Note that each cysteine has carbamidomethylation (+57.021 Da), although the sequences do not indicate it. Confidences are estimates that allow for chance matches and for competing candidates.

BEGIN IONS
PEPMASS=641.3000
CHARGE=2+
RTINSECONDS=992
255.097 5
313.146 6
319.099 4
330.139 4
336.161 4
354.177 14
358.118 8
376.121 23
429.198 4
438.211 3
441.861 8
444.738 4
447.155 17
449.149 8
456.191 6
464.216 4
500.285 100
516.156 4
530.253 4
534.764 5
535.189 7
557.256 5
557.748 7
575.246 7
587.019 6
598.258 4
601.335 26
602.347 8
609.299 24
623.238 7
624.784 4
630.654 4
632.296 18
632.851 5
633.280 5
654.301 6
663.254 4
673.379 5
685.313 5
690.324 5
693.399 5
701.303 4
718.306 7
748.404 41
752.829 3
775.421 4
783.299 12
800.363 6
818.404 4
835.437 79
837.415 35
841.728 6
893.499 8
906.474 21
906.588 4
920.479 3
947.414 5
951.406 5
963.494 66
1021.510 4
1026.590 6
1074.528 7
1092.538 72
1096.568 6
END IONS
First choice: [+42.0106]-M[+15.9949]EGASFTPQQK (prob. 0.99)
Mods: acetylation on the N-terminus and oxidation on M1
Formula: C54H84N14O20S
Mass error: +11.5 ppm
Explained intensity: 66%
Precursor neutral mass: 1280.585 Da
Order taken from the database: P8-K11
Interpreted peaks: 255.097 = b2-CH4SO, 319.099 = b2, 354.177 = int. PQQ, 376.121 = b3, 444.738 = y8-H2O 2+, 447.155 = b4, 500.285 = y4, 601.335 = y5, 609.299 = prec-CH4SO 2+, 632.296 = prec-H2O 2+, 663.254 = b6-H2O, 718.306 = b7-CH4SO, 748.404 = y6, 818.404 = y7-NH3, 835.437 = y7, 906.474 = y8, 963.494 = y9, 1074.528 = y10-H2O, 1092.538 = y10

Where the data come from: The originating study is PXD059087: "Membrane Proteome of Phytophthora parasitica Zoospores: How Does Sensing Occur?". Taxon: Phytophthora nicotianae. Recorded for this sample: material: zoospore flagella membrane fraction; time: zoospore stage; medium: V8 liquid medium, then 2% water agar for 7 days, zoospores released in water; extract: membrane-enriched (Mem-PER), SDS-PAGE gel band in-gel tryptic digest. Proteins were digested with trypsin. The data come from timsTOF Pro.